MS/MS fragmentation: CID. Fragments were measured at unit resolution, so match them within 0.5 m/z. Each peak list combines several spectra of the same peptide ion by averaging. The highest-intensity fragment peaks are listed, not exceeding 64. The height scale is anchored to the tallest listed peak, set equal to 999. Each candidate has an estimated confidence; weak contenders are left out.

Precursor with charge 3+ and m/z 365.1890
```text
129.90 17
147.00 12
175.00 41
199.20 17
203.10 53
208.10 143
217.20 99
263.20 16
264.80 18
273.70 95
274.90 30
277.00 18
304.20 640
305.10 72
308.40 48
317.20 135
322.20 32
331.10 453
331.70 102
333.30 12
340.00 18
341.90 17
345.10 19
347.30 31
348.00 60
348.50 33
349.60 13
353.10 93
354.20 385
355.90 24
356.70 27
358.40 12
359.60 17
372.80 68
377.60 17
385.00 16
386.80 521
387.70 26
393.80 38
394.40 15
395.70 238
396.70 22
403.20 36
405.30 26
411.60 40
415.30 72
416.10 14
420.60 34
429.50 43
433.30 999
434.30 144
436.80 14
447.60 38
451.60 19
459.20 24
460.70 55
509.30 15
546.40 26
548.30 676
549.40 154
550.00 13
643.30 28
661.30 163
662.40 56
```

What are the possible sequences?
SSEELPYLR
Est. probability: 99%
Other possibilities: none

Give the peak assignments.
548.30 = y4; 661.30 = y5 +L; 331.10 = y5^2; 395.70 = y6^2 +E; 304.20 = b3 +SSE; 217.20 = b4^2 +E; 546.40 = b5 +L; 273.70 = b5^2; 643.30 = b6 +P; 386.80 = y6-H2O^2; 208.10 = b4-H2O^2; 433.30 = b4 or y3-H2O; 549.40 = y4 iso1; 662.40 = y5 iso1

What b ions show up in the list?
b3, b4, b5 and b6.

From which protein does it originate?
6-phosphofructo-2-kinase/fructose-2,6-bisphosphatase (Q91348), residues 407 to 415.